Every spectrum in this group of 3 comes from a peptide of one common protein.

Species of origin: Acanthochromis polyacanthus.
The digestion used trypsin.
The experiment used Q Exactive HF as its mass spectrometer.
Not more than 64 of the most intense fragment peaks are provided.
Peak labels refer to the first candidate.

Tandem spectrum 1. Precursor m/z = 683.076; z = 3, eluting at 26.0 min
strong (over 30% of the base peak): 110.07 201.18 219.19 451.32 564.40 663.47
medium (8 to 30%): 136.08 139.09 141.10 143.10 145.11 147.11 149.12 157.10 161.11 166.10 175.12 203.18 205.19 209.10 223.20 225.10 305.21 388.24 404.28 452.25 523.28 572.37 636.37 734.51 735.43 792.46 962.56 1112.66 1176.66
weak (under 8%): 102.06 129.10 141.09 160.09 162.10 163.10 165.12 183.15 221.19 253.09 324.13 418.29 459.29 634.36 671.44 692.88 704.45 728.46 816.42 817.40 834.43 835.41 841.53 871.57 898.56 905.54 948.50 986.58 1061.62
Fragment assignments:
451.32 → y1 +K[+304.2054]
564.40 → y2 +L
663.47 → y3 +V
734.51 → y4 +A
871.57 → y5 +H
986.58 → y6 +D
452.25 → b1 +[+304.2054]-M[+15.9949]
523.28 → b2 +A
636.37 → b3 +L
735.43 → b4 +V
792.46 → b5 +G
905.54 → b6 +L
962.56 → b7 +G
1061.62 → b8 +V
1176.66 → b9 +D
692.88 → b11(2+) +HA
459.29 → b2-CH4SO
572.37 → b3-CH4SO
671.44 → b4-CH4SO
728.46 → b5-CH4SO
898.56 → b7-CH4SO
1112.66 → b9-CH4SO
324.13 → int DHA
110.07 → imm. H
305.21 → intact tag
Likeliest peptide: [+304.2054]-M[+15.9949]ALVGLGVDHAVLK[+304.2054]
Match confidence: very high

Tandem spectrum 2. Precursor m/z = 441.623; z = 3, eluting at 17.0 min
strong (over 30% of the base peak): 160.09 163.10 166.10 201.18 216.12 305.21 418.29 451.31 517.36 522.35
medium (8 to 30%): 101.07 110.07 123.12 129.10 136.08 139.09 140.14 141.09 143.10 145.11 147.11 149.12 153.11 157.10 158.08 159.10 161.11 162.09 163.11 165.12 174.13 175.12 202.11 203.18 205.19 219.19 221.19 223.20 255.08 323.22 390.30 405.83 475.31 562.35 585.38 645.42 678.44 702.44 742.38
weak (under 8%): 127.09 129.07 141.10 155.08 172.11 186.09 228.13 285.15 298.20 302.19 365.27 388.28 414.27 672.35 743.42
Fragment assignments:
451.31 → y1 +K[+304.2054]
522.35 → y2 +A
678.44 → y4 +GV
418.29 → b1 +[+304.2054]-L
517.36 → b2 +V
645.42 → b3 +Q
702.44 → b4 +G
390.30 → a1
228.13 → int GVA
285.15 → int VQG
101.07 → imm. Q
305.21 → intact tag
Likeliest peptide: [+304.2054]-LVQGVAK[+304.2054]
Match confidence: very high

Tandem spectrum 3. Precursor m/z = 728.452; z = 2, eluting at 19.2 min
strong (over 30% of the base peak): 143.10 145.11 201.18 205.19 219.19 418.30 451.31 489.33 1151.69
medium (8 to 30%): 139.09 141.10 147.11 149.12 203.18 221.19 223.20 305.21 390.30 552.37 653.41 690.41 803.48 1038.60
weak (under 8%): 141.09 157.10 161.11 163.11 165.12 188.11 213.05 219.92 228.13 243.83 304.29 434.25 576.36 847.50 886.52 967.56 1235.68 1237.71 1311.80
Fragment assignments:
451.31 → y1 +K[+304.2054]
552.37 → y2 +T
653.41 → y3 +T
967.56 → y6 +SNL
1038.60 → y7 +A
418.30 → b1 +[+304.2054]-L
489.33 → b2 +A
576.36 → b3 +S
690.41 → b4 +N
803.48 → b5 +L
886.52 → b6-H2O
390.30 → a1
305.21 → intact tag
Likeliest peptide: [+304.2054]-LASNLTTK[+304.2054]
Match confidence: very high

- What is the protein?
  Ubiquinol-cytochrome c reductase core protein 2b (A0A3Q1GZ43).

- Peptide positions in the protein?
  LASNLTTK (80-87), MALVGLGVDHAVLK (213-226), LVQGVAK (304-310).

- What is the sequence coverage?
  6% coverage, from 29 of 447 residues.